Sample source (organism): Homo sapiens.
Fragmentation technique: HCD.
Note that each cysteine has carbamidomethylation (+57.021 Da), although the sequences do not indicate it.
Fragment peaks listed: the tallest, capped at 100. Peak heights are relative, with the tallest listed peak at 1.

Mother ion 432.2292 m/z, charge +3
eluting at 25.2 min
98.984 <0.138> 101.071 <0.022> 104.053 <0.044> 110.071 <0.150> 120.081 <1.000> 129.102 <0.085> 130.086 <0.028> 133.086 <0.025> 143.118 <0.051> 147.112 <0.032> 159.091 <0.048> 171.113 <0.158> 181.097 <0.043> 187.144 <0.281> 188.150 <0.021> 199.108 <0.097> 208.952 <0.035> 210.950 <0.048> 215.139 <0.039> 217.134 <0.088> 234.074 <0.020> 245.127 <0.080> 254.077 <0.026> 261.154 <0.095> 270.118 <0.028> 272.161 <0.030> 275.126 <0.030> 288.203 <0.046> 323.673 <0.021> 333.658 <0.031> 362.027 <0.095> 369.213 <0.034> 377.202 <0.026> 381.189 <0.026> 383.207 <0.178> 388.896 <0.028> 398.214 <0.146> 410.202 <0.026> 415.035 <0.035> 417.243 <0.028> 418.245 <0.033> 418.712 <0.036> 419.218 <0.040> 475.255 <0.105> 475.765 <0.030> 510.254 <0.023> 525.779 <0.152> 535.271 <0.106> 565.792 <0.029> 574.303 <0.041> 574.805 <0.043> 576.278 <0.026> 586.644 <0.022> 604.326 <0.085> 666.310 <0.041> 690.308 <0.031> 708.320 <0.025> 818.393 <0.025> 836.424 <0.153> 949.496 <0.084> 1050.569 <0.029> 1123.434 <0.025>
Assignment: FPTLGIMHHNK
Match confidence: confident, 99%
Modified residues: none
Error: +0.4 ppm
Intensity explained: 77%
Bond coverage: 9 of 10
Source protein: Elongation factor 1-gamma (EEF1G, P26641)
Residues: 115-125
Species: Homo sapiens
Stretches of unproven order: G5-I6
Peak identities: immonium F = 120.081, internal TL-CO = 187.144, y10+++ = 383.207, internal LG = 171.113, y7 = 836.424, y9++ = 525.779, immonium H = 110.071, y3 = 398.214, y4 = 535.271, y8++ = 475.255, internal PT = 199.108, y2 = 261.154, a2 = 217.134, y1-H2O = 129.102, y8 = 949.496, b2 = 245.127, internal LG-CO = 143.118, immonium M = 104.053, internal PT-H2O = 181.097, y10++ 13C = 574.805, y5 = 666.310, y10++ = 574.303, internal TL = 215.139, y7++ = 418.712, internal PTLG = 369.213, y1 = 147.112, y5++ = 333.658, internal TLG = 272.161, internal HH = 275.126, y1-NH3 = 130.086, y3-NH3 = 381.189, y7-NH3++ = 410.202, internal TL-CO 13C = 188.150